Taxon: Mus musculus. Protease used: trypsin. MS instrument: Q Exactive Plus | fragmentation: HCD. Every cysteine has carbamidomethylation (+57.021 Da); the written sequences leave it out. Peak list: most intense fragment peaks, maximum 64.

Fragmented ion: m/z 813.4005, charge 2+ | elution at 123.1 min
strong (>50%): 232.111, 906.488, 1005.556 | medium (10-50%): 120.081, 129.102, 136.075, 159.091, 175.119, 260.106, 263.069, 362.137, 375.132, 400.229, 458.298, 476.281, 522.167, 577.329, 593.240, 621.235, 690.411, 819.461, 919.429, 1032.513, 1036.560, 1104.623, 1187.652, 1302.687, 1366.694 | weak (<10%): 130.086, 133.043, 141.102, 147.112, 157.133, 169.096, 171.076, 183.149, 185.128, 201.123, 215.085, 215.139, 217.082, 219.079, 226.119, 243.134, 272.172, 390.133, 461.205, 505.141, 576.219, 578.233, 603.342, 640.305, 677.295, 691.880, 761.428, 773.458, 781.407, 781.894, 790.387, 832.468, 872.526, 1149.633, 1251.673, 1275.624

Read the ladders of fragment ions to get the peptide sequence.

Charge 2+ and m/z 813.4005 put the neutral mass of the precursor at 1624.786 Da.

y ladder, starting at 19.018 for water plus a proton, read from the C-terminus:
y1 175.119: +156.101 = R
y? 476.281: +301.162 = a gap of unknown composition
y? 577.329: +101.048 = T
y? 690.411: +113.082 = L/I
y? 819.461: +129.050 = E
y? 906.488: +87.027 = S
y? 1005.556: +99.068 = V
y? 1104.623: +99.067 = V
y? 1366.694: +262.071 = a gap that may be D + M(+15.99), or M + M (this step gives no order)
What is left from the last y ion to MH+: 259.10 = a gap that may be C(+57.02) + V, or M + Q (this step gives no order)

b fragments, read from the N-terminus, starting with one proton (1.007):
b2 260.106: +259.099 = a gap that may be C(+57.02) + V, or M + Q (this step gives no order)
b3 375.132: +115.026 = D
b4 522.167: +147.035 = M(+15.99)
b5 621.235: +99.068 = V

These singly charged ions give only part of the sequence: <259.099>DM(+15.99)VVSELT<301.162>R. L is written for L/I.

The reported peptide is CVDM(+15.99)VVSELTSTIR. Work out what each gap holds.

C(+57.02)V weighs 259.099, for the gap of 259.099.
STI weighs 301.164, for the gap of 301.162.
Calculated mass 1624.780 Da; observed 1624.786 Da.

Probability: 0.99
Ion assignments: 133.043 (a1); 175.119 (y1); 215.139 (internal LT); 217.082 (internal SE); 232.111 (a2); 243.134 (internal EL); 260.106 (b2); 263.069 (internal DM(+15.99)); 362.137 (internal VDM(+15.99)); 375.132 (b3); 461.205 (internal VDM(+15.99)V); 476.281 (y4); 522.167 (b4); 577.329 (y5); 593.240 (a5); 621.235 (b5); 690.411 (y6); 819.461 (y7); 906.488 (y8); 1005.556 (y9); 1104.623 (y10); 1302.687 (y12-CH4SO); 1366.694 (y12)